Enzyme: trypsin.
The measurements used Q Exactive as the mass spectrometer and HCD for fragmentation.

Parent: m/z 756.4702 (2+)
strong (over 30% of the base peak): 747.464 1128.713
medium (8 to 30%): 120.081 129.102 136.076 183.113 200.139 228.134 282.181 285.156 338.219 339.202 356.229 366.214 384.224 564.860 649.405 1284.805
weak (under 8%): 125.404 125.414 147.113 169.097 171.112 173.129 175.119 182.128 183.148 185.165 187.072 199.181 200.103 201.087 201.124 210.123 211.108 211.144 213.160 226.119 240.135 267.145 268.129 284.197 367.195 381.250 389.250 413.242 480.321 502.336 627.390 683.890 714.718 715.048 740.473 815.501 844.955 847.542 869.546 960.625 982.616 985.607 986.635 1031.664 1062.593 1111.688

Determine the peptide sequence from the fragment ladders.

Neutral mass 1510.926 Da (precursor m/z 756.4702, 2+).

y series, C-terminal end first, starting from the mass of water plus a proton (19.018):
y1 147.113: +128.095 = K
y3 389.250: +242.137 = possibly E + L/I, or K + N
y4 502.336: +113.086 = L/I
y5 649.405: +147.069 = F
y7 847.542: +198.137 = perhaps V + V
y8 960.625: +113.083 = L/I
y9 1031.664: +71.039 = A
y10 1128.713: +97.049 = P
y? 1284.805: +156.092 = possibly R, or G + V
From the last y ion up to MH+: 227.13 = possibly A + R, or L/I + N, or Q + V

The b-ion series, read from the N-terminus, with a start of 1.007 (one proton):
b2 228.134: +227.127 = possibly A + R, or L/I + N, or Q + V
b3 285.156: +57.022 = G
b4 384.224: +99.068 = V

That gives {227.127}GVPAL{198.137}FL{242.137}K; these steps do not settle the rest. L = Leu or Ile.

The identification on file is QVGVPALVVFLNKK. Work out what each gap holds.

227.127: QV, 227.127 by calculation
198.137: VV, 198.137 by calculation
242.137: NK, 242.138 by calculation
Whole peptide: calculated 1510.924 Da, measured 1510.926.

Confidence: near certain, 99%
Peak annotations:
  147.11 y1
  389.25 y3
  502.34 y4
  649.41 y5
  847.54 y7
  960.63 y8
  1031.66 y9
  1128.71 y10
  564.86 y10++
  1284.81 y12
  228.13 b2
  285.16 b3
  384.22 b4
  129.10 y1-H2O
  1111.69 y10-NH3
  210.12 b2-H2O
  211.11 b2-NH3
  267.15 b3-H2O
  268.13 b3-NH3
  366.21 b4-H2O
  367.20 b4-NH3
  200.14 a2
  356.23 a4
  747.46 precursor-H2O++
  169.10 int(PA)
  185.17 int(LV-CO)
  213.16 int(LV)
  282.18 int(PAL)
  284.20 int(ALV)
  381.25 int(VPAL)
  480.32 int(PALVV)
  627.39 int(PALVVF)
  120.08 immonium F